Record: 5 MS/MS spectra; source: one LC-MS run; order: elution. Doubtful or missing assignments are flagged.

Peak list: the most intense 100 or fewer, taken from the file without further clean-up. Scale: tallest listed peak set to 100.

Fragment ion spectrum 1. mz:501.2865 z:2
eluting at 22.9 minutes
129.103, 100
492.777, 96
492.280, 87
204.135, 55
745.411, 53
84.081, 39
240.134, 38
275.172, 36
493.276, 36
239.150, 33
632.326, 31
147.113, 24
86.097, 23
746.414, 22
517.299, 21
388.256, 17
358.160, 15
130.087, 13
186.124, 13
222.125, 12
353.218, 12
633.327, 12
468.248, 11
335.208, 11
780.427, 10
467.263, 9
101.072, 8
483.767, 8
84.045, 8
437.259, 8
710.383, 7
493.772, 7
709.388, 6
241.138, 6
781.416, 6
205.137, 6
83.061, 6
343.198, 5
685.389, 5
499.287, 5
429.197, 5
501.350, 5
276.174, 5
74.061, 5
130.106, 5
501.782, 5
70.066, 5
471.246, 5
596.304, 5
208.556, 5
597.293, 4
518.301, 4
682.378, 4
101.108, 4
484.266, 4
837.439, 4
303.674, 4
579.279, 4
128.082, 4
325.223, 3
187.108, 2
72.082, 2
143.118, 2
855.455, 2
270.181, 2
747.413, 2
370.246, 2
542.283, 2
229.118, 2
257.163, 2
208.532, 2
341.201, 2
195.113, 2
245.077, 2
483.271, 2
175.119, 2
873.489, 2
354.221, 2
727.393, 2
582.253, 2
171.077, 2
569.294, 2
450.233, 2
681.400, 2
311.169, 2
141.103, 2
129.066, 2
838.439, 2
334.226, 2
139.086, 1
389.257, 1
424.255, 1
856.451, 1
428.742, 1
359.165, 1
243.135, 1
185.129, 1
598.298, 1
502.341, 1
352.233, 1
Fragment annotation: -
Proposed peptide: no reliable match
Precursor neutral mass: 1000.558 Da

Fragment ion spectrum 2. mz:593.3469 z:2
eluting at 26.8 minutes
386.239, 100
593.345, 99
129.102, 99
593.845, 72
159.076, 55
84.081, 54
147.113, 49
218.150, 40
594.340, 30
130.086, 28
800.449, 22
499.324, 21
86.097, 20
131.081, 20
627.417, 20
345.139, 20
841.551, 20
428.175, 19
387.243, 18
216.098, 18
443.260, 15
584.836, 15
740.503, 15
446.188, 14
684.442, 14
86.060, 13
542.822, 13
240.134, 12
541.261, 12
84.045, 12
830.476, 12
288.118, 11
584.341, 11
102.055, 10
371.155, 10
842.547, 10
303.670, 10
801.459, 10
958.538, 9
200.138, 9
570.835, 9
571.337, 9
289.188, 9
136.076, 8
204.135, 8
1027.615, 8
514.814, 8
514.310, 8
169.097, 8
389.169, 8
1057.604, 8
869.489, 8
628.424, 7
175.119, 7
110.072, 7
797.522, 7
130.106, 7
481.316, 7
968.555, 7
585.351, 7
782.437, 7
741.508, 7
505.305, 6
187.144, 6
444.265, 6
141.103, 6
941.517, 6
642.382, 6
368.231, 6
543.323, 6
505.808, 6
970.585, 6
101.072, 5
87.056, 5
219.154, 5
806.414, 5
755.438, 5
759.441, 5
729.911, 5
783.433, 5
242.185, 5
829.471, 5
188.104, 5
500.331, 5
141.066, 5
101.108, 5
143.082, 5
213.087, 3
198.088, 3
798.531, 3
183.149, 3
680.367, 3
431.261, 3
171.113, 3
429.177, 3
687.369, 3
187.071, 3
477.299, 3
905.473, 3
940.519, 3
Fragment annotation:
- y1, 147.113
- y2, 218.150
- y3, 289.188
- y4, 386.239
- y5, 499.324
- y6, 627.417
- y7, 740.503
- y8, 841.551
- y9, 970.585
- y10, 1027.615
- y10++, 514.310
- b1, 159.076
- b2, 216.098
- b3, 345.139
- b4, 446.188
- b6, 687.369
- b7, 800.449
- y1-H2O, 129.102
- y1-NH3, 130.086
- y2-H2O, 200.138
- y4-H2O, 368.231
- y10-H2O++, 505.305
- b2-H2O, 198.088
- b4-H2O, 428.175
- b5-H2O, 541.261
- b7-H2O, 782.437
- a1, 131.081
- a2, 188.104
- parent-H2O++, 584.341
- parent-NH3++, 584.836
- parent++, 593.345
- internal-PA-CO, 141.103
- internal-AA, 143.082
- internal-PA, 169.097
- internal-GE, 187.071
- internal-PAA, 240.134
- internal-IK, 242.185
- internal-GET, 288.118
- immonium E-H2O, 84.045
- immonium K-NH3, 84.081
- immonium L/I, 86.097
- immonium K, 101.108
- immonium E, 102.055
- y1-H2O M+1, 130.106
- y2 M+1, 219.154
- y4 M+1, 387.243
- b4-H2O M+1, 429.177
- y5 M+1, 500.331
- y10-H2O++ M+1, 505.808
- y10++ M+1, 514.814
- parent++ M+1, 593.845
- y6 M+1, 628.424
- y7 M+1, 741.508
- b7-H2O M+1, 783.433
- b7 M+1, 801.459
- y8 M+1, 842.547
Proposed peptide: [+57.0215]-TGETIKIPAAK
Probability: 85%
Explained intensity: 77%
Precursor neutral mass: 1184.679 Da

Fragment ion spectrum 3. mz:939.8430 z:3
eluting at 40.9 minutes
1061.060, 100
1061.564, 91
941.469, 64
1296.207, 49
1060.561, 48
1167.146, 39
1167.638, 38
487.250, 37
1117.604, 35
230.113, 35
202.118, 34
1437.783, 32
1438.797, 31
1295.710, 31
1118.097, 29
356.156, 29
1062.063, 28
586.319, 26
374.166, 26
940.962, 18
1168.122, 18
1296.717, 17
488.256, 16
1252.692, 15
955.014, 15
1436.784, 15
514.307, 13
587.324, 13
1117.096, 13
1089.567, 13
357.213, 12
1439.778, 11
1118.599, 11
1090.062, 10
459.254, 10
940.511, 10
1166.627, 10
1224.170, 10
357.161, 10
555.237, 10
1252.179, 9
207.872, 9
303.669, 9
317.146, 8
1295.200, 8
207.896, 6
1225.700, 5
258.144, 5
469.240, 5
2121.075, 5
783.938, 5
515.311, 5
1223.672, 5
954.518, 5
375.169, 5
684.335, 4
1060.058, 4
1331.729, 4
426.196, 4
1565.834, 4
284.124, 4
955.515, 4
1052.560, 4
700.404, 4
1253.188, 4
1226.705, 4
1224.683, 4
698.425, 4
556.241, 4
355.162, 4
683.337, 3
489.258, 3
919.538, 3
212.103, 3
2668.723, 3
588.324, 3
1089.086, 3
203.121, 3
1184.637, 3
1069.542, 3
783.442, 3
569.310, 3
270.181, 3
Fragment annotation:
- y5, 514.307
- y7, 698.425
- y14, 1436.784
- y21++, 1060.058
- b2, 230.113
- b3, 317.146
- b4, 374.166
- b5, 487.250
- b6, 586.319
- b2-H2O, 212.103
- b4-H2O, 356.156
- b5-H2O, 469.240
- a2, 202.118
- a5, 459.254
- internal-SGI, 258.144
- internal-GIV, 270.181
- internal-PDA, 284.124
- internal-PDAA, 355.162
- internal-SGIV, 357.213
- internal-PDAAA, 426.196
- internal-PDAAAE, 555.237
- a2 M+1, 203.121
- b4-H2O M+1, 357.161
- b4 M+1, 375.169
- b5 M+1, 488.256
- b5 M+2, 489.258
- y5 M+1, 515.311
- internal-PDAAAE M+1, 556.241
- b6 M+1, 587.324
- b6 M+2, 588.324
Proposed peptide: [+57.0215]-TASGIVIPDAAAEKPDQGEVLAIGPGKR
Probability: 35%
Precursor neutral mass: 2816.507 Da

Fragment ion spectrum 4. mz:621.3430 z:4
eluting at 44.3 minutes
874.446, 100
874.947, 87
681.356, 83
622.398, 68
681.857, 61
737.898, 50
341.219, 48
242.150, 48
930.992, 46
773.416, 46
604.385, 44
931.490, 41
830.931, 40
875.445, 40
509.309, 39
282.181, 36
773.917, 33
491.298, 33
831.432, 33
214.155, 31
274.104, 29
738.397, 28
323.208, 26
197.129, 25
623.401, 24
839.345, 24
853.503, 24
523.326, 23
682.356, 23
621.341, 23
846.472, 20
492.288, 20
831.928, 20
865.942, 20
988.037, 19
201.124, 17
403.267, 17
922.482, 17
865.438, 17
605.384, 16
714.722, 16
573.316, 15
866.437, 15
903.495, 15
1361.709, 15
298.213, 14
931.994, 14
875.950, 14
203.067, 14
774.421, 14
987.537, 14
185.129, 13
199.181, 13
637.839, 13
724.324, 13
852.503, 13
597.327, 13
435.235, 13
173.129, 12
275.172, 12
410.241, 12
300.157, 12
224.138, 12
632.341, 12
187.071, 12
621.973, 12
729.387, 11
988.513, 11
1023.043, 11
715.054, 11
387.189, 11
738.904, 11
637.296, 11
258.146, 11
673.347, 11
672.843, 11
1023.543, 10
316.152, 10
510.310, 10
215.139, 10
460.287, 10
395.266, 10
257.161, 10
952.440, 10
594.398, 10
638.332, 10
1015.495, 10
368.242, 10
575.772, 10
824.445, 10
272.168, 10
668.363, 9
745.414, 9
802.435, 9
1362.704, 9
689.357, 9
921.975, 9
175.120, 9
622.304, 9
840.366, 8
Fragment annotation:
- y2, 275.172
- y3, 403.267
- y5, 689.357
- y6, 802.435
- y7, 903.495
- y9++, 573.316
- y10++, 637.839
- y11, 1361.709
- y11++, 681.356
- y12++, 737.898
- y13++, 773.416
- y14++, 830.931
- y15++, 874.446
- y16++, 930.992
- y17++, 987.537
- y18++, 1023.043
- y19+++, 714.722
- b2, 242.150
- b3, 341.219
- b5, 509.309
- y2-H2O, 257.161
- y2-NH3, 258.146
- y11-NH3++, 672.843
- y12-NH3++, 729.387
- y15-H2O++, 865.438
- y15-NH3++, 865.942
- y16-H2O++, 921.975
- y16-NH3++, 922.482
- b2-H2O, 224.138
- b3-H2O, 323.208
- b5-H2O, 491.298
- b5-NH3, 492.288
- b6-H2O, 604.385
- a2, 214.155
- parent++++, 621.341
- internal-LS-CO, 173.129
- internal-AI, 185.129
- internal-DA, 187.071
- internal-VP, 197.129
- internal-LS, 201.124
- internal-SD, 203.067
- internal-TL, 215.139
- internal-SDA, 274.104
- internal-PAI, 282.181
- internal-AIL, 298.213
- internal-DAL, 300.157
- internal-LSD, 316.152
- internal-LSDA, 387.189
- internal-PAIL, 395.266
- internal-PAILSD, 597.327
- b5 M+1, 510.310
- b6-H2O M+1, 605.384
- y11-NH3++ M+1, 673.347
- y11++ M+1, 681.857
- y11++ M+2, 682.356
- y19+++ M+1, 715.054
- y12++ M+1, 738.397
- y12++ M+2, 738.904
- y13++ M+1, 773.917
- y13++ M+2, 774.421
- y14++ M+1, 831.432
- y14++ M+2, 831.928
- y15-NH3++ M+1, 866.437
- y15++ M+1, 874.947
- y15++ M+2, 875.445
- y15++ M+3, 875.950
- y16++ M+1, 931.490
- y16++ M+2, 931.994
- y17++ M+1, 988.037
- y18++ M+1, 1023.543
- y11 M+1, 1362.704
Proposed peptide: QLVPAILSDALSENKTLND[+57.0215]KQK
Probability: 50%
Lower-ranked matches: QLVPAILSDALSENK[+57.0215]TLNDKQK, probability 15%; QLVPAILSDALSENKTLNDK[+57.0215]QK, probability 5%
Precursor neutral mass: 2481.343 Da

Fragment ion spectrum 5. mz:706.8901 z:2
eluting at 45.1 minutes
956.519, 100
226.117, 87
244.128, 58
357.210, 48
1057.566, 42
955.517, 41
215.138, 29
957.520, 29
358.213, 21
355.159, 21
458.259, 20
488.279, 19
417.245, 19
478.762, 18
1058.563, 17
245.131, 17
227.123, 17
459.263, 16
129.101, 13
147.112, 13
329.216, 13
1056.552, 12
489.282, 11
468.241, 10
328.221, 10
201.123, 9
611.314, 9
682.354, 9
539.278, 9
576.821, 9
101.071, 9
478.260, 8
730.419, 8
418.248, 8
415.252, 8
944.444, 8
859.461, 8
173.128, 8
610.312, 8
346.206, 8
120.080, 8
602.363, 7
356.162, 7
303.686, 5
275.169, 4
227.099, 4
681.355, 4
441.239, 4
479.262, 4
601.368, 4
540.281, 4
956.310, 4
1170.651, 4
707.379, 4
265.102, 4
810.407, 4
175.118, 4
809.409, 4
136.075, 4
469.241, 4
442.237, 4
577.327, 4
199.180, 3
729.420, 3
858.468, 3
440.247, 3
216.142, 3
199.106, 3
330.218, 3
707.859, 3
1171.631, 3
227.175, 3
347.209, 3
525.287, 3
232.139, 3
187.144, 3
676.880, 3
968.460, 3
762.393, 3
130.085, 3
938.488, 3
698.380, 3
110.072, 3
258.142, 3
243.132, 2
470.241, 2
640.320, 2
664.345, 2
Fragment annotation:
- y1, 147.112
- y2, 275.169
- y3, 346.206
- y4, 417.245
- y5, 488.279
- y6, 601.368
- y7, 729.420
- y8, 858.468
- y9, 955.517
- y9++, 478.260
- y10, 1056.552
- b2, 244.128
- b3, 357.210
- b4, 458.259
- y1-H2O, 129.101
- y1-NH3, 130.085
- y2-NH3, 258.142
- y9-NH3, 938.488
- b2-H2O, 226.117
- b4-H2O, 440.247
- a3, 329.216
- parent-NH3++, 698.380
- internal-LT-CO, 187.144
- internal-TP, 199.106
- internal-LL-CO, 199.180
- internal-LT, 215.138
- internal-LL, 227.175
- internal-LLT, 328.221
- internal-PEQ, 355.159
- internal-PEQI, 468.241
- internal-PEQIA, 539.278
- internal-PEQIAA, 610.312
- immonium Q, 101.071
- internal-LT M+1, 216.142
- b2-H2O M+1, 227.123
- b2 M+1, 245.131
- a3 M+1, 330.218
- y3 M+1, 347.209
- internal-PEQ M+1, 356.162
- b3 M+1, 358.213
- y4 M+1, 418.248
- internal-PEQI M+1, 469.241
- y5 M+1, 489.282
- internal-PEQIA M+1, 540.281
Proposed peptide: [+43.0058]-SLLTPEQIAAAQK
Probability: 90%
Explained intensity: 60%
Precursor neutral mass: 1411.766 Da

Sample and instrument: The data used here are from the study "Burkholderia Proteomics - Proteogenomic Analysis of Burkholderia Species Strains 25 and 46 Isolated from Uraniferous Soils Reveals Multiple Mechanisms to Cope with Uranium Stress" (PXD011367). Sample: Burkholderia sp. H5.7(2011). Cleaved with trypsin. Mass spectrometer: Q Exactive.